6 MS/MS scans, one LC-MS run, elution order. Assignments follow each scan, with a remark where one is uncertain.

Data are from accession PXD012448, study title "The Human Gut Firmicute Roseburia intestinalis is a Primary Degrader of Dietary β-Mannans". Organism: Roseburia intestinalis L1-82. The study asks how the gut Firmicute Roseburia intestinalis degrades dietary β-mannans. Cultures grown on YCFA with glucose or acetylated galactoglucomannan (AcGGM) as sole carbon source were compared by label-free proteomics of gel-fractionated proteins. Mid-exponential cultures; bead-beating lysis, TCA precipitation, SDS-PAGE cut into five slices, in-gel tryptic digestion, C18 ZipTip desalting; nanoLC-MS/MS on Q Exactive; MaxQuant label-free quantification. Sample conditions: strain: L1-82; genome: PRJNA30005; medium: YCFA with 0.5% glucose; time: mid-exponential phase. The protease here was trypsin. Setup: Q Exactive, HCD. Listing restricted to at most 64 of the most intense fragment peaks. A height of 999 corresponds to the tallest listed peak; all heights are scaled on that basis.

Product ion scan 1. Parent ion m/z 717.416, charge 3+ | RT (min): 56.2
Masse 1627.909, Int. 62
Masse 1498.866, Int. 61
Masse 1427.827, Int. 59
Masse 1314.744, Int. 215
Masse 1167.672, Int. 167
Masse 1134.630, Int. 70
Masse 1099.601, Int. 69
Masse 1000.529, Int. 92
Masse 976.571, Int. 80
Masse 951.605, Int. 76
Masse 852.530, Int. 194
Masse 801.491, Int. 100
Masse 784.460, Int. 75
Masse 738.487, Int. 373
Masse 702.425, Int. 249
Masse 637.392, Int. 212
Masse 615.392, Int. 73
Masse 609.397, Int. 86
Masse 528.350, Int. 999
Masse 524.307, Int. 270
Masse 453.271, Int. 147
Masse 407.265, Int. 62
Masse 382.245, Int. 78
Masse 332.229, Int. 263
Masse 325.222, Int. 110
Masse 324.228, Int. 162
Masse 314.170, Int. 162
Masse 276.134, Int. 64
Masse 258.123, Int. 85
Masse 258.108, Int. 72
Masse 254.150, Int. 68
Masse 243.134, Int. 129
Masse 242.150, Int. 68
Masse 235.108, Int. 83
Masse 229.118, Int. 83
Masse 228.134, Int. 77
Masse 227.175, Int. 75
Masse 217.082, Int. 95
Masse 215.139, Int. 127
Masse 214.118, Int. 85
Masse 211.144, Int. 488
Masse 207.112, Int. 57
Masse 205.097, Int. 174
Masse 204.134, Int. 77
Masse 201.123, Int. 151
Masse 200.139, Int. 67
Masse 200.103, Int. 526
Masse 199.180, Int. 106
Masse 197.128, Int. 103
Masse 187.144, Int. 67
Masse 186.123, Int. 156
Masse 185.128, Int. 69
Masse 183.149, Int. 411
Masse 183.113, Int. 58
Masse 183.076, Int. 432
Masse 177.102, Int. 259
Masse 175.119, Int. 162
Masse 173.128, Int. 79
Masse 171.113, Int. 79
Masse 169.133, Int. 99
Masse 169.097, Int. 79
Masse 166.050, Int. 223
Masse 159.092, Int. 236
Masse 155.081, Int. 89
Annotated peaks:
204.134	y1
332.229	y2
528.350	y4
738.487	y6
852.530	y7
951.605	y8
1167.672	y10
1314.744	y11
1427.827	y12
1498.866	y13
1627.909	y14
200.103	b2
186.123	y1-H2O
183.076	b2-NH3
314.170	internal-IEA
324.228	internal-PLI
325.222	internal-PVK
407.265	internal-PIPV
453.271	internal-PLIE
524.307	internal-PLIEA
637.392	internal-PLIEAL
Peptide call: AQPLIEALFSEVNPIPVKK(cam) 70%; else something unlisted 30%

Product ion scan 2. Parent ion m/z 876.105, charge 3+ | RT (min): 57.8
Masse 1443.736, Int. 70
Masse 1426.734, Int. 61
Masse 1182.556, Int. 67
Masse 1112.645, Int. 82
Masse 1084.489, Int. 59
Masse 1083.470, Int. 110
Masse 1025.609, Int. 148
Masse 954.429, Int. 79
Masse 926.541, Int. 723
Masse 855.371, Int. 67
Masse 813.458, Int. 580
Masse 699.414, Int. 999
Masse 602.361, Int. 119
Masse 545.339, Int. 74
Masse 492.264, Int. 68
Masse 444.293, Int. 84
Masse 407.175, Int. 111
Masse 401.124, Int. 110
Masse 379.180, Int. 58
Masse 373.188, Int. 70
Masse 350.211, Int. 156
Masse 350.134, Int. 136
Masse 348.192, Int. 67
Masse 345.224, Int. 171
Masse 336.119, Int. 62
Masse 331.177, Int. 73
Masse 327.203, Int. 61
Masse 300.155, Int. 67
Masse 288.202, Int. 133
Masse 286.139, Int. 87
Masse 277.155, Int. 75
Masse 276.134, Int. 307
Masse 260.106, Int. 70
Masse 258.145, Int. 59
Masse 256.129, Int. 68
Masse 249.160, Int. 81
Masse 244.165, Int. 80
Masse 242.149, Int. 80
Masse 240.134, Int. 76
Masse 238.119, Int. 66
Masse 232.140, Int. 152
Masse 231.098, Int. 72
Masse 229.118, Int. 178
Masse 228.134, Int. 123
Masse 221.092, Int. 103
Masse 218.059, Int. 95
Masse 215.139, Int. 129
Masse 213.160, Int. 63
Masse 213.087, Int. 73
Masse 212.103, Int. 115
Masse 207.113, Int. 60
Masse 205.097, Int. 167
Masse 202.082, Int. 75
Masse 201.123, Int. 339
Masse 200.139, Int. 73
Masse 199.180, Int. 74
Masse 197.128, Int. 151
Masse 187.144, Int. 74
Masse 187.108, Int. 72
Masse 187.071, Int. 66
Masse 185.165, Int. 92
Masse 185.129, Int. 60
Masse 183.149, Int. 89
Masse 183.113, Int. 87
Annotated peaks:
232.140	y2
345.224	y3
444.293	y4
545.339	y5
602.361	y6
699.414	y7
350.211	y7^2+
813.458	y8
926.541	y9
1025.609	y10
1112.645	y11
1443.736	y14
205.097	b2
276.134	b3
407.175	b4
855.371	b8
954.429	b9
1182.556	b11
379.180	a4
183.113	internal-TV-H2O
185.165	internal-VL-CO
187.108	internal-SV
200.139	internal-LN-CO
201.123	internal-TV
202.082	internal-NS
212.103	internal-NP
213.160	internal-VL
218.059	internal-GC(cam)
228.134	internal-LN
229.118	internal-VE
238.119	internal-PGT-H2O
240.134	internal-GTV-H2O
256.129	internal-PGT
258.145	internal-GTV
260.106	internal-GAM
286.139	internal-LGD
327.203	internal-VLN
336.119	internal-GDY
373.188	internal-GAML
Peptide call: FGAMLGDYVEVGC(cam)NSVLNPGTVIGR selected as M+1 98%
Bond coverage: 16 of 24

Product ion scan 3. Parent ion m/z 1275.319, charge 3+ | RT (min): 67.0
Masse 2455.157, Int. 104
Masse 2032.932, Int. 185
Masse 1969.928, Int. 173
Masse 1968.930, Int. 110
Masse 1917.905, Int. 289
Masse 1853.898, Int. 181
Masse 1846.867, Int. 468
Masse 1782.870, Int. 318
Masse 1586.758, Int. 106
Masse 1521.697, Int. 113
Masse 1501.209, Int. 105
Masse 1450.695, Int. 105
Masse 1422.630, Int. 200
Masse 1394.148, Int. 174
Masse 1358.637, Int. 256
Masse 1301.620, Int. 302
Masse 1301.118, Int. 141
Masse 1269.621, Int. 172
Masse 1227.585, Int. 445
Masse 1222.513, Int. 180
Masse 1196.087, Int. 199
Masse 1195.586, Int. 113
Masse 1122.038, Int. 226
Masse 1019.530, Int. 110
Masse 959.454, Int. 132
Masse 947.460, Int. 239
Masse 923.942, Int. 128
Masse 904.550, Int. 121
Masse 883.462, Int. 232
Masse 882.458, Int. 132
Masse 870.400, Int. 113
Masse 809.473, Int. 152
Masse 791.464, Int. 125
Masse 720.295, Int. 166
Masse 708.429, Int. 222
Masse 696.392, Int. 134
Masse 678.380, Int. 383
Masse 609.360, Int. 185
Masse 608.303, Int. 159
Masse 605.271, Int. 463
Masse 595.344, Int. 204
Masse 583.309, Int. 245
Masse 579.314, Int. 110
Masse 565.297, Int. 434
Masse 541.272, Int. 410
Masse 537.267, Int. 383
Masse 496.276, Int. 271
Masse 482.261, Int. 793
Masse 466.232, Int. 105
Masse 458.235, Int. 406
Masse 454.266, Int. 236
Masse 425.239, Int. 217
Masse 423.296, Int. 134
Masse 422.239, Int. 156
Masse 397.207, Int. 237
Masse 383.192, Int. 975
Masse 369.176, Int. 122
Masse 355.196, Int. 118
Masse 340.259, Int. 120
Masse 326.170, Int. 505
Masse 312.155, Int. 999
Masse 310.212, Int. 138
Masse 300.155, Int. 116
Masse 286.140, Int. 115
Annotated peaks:
458.235	y4
605.271	y5
720.295	y6
947.460	y8
1222.513	y10
1422.630	y12
1521.697	y13
1846.867	y16
923.942	y16^2+
1917.905	y17
959.454	y17^2+
2032.932	y18
1122.038	y20^2+
1227.585	y22^2+
1301.118	y23^2+
1358.637	y24^2+
1394.148	y25^2+
1450.695	y26^2+
1501.209	y27^2+
340.259	b3
541.272	y5-CH4SO
883.462	y8-CH4SO
1782.870	y16-CH4SO
1853.898	y17-CH4SO
1968.930	y18-CH4SO
1195.586	y22-CH4SO^2+
904.550	b9-H2O
286.140	internal-VDA
300.155	internal-IAD
310.212	internal-LPV
312.155	internal-PVD
326.170	internal-PID
383.192	internal-PVDA
397.207	internal-PIDA
422.239	internal-PNPI
423.296	internal-LLPV
425.239	internal-LPVD
482.261	internal-PVDAV
537.267	internal-PNPID
583.309	internal-PVDAVT
608.303	internal-PNPIDA
1196.087	y22-CH4SO^2+ M+1
1301.620	y23^2+ M+1
1969.928	y18-CH4SO M+1
Peptide call: LLLPVDAVTIADFPNPIDAPVEVTVC(cam)DVKDM(ox)PADR selected as M+2 99%
Bond coverage: 18 of 34
Source protein: Phosphoglycerate kinase (pgk, C7GDN2)

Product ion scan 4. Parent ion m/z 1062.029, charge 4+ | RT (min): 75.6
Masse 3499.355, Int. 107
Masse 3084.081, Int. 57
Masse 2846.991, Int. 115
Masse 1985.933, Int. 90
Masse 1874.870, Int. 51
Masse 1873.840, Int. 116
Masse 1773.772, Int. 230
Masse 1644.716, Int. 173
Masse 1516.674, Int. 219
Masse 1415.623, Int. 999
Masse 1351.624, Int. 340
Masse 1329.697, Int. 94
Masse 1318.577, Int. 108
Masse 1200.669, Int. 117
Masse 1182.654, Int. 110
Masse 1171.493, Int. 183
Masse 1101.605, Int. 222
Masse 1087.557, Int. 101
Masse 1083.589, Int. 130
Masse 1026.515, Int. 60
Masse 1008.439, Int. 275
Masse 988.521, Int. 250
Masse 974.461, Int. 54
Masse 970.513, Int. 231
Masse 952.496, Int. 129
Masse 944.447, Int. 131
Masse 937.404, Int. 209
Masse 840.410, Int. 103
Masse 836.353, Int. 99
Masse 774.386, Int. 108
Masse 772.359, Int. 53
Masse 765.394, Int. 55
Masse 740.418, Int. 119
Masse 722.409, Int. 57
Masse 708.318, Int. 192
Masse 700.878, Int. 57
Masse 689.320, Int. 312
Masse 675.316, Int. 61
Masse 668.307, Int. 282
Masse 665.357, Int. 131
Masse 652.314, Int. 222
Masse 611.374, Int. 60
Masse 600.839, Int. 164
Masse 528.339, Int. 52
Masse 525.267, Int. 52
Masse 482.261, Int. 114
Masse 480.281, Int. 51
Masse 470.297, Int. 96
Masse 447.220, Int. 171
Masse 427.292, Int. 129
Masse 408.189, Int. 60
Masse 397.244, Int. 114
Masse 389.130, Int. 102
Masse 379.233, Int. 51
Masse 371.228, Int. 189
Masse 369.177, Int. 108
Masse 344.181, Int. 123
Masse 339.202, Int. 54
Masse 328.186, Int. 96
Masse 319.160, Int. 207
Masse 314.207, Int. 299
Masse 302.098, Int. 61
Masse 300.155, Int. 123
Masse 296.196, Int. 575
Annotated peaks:
319.160	y3
447.220	y4
689.320	y7
836.353	y8
937.404	y9
1008.439	y10
1171.493	y11
1318.577	y12
1415.623	y13
708.318	y13^2+
1516.674	y14
1644.716	y15
1773.772	y16
1985.933	y18
314.207	b3
427.292	b4
528.339	b5
988.521	b9
1101.605	b10
1200.669	b11
1329.697	b12
772.359	y8-CH4SO
944.447	y10-CH4SO
1351.624	y13-CH4SO
296.196	b3-H2O
611.374	b6-H2O
740.418	b7-H2O
970.513	b9-H2O
1083.589	b10-H2O
1182.654	b11-H2O
300.155	internal-VEA
302.098	internal-DGE
344.181	internal-TEI
371.228	internal-GTVI
389.130	internal-SDGE
408.189	internal-PFY
Peptide call: ITVLTTETEIVEALSDGEVGTVIVEQTPFYATM(ox)GGQQGDK selected as M+2 99%
Bond coverage: 20 of 39

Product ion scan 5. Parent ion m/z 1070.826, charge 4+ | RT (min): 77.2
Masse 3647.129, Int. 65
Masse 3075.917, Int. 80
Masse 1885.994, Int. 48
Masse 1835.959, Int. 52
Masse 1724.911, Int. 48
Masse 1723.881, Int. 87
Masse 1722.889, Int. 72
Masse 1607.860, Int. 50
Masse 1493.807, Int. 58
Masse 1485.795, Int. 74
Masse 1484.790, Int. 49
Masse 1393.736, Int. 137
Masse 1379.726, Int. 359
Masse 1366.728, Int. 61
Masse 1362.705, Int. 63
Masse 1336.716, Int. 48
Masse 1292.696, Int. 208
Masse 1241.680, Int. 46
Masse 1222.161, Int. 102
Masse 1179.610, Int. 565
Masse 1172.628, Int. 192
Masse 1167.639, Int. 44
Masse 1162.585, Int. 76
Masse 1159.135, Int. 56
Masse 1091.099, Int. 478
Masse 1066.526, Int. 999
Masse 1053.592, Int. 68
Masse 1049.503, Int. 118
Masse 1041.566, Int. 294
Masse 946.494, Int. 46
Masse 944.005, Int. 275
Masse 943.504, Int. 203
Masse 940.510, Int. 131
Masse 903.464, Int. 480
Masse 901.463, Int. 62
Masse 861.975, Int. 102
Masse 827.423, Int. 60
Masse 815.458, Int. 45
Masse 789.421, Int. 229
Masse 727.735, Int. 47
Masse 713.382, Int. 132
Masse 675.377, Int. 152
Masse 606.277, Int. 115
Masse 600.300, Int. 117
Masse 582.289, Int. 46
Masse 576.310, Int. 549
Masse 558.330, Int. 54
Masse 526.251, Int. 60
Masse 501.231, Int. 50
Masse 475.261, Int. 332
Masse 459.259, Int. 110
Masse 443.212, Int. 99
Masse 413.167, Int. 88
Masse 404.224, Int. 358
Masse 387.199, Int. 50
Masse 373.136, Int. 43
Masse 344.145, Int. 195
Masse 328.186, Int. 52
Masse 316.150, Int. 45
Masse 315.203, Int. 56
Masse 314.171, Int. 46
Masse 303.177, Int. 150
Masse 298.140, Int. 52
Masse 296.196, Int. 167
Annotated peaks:
303.177	y2
404.224	y3
475.261	y4
576.310	y5
675.377	y6
789.421	y7
903.464	y8
1066.526	y9
1179.610	y10
1292.696	y11
1379.726	y12
1835.959	y16
373.136	b4
501.231	b5
600.300	b6
713.382	b7
827.423	b8
940.510	b9
1053.592	b10
1167.639	b11
1366.728	b13
861.975	b16^2+
1885.994	b17
943.504	b17^2+
1041.566	b19^2+
1091.099	b20^2+
727.735	b20^3+
1172.628	b21^2+
1222.161	b22^2+
1393.736	b25^2+
387.199	y3-NH3
1049.503	y9-NH3
1162.585	y10-NH3
1362.705	y12-NH3
582.289	b6-H2O
1484.790	b27-H2O^2+
296.196	internal-PVV
298.140	internal-DIS-H2O
316.150	internal-DIS
328.186	internal-VLD
344.145	internal-LDD
443.212	internal-VLDD
459.259	internal-YPVV
558.330	internal-PVVYV
944.005	b17^2+ M+1
Peptide call: AEGDKVLNILNAQKLDYPVVYVLDDISLLYNNVTATQR selected as M+2 99%
Bond coverage: 27 of 37
Source protein: Autolytic lysozyme (lyc, C7G8M6)

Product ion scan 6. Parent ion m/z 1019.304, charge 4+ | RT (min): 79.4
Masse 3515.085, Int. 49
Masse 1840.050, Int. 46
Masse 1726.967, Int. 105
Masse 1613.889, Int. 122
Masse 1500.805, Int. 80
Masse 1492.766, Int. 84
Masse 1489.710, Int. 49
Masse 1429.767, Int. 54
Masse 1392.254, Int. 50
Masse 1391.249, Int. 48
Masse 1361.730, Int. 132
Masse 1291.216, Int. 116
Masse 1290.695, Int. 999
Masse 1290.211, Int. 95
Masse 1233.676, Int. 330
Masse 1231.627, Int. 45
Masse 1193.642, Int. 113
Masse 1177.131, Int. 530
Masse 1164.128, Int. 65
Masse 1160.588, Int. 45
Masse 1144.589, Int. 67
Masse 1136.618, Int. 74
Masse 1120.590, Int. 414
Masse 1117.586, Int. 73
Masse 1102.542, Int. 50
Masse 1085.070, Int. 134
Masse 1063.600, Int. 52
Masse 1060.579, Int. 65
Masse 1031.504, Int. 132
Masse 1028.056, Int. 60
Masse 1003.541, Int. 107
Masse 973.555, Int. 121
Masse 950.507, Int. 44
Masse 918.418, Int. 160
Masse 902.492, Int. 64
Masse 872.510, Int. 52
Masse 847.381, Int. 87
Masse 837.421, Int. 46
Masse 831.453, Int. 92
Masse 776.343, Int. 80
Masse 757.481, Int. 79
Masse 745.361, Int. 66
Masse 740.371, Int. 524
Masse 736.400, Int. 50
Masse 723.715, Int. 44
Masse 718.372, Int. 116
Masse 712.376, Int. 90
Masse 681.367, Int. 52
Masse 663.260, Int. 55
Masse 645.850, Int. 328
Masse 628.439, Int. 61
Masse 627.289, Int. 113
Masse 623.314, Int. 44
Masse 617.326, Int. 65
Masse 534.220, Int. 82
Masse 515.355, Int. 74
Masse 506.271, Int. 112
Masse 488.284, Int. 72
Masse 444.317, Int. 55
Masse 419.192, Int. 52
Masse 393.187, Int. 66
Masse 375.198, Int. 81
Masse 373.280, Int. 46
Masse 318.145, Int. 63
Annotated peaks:
373.280	y3
444.317	y4
515.355	y5
628.439	y6
757.481	y7
872.510	y8
973.555	y9
1136.618	y10
1193.642	y11
1290.695	y12
645.850	y12^2+
1361.730	y13
681.367	y13^2+
1492.766	y14
1003.541	y29^3+
627.289	b6
740.371	b7
837.421	b8
950.507	b9
1063.600	b10
1085.070	b21^2+
723.715	b21^3+
1120.590	b22^2+
1177.131	b23^2+
1233.676	b24^2+
1290.211	b25^2+
1391.249	b27^2+
712.376	a7
318.145	internal-PGY
393.187	internal-PASH
419.192	internal-PGYT
506.271	internal-PASHI
534.220	internal-PGYTD
663.260	internal-PGYTDE
Peptide call: YAPASHIPIISPADALLHSVDAIIIMAPGYTDEIAAIIK selected as M+3 99%
Bond coverage: 21 of 38
Source protein: Methyltransferase domain protein (ubiG_1, C7G9D6)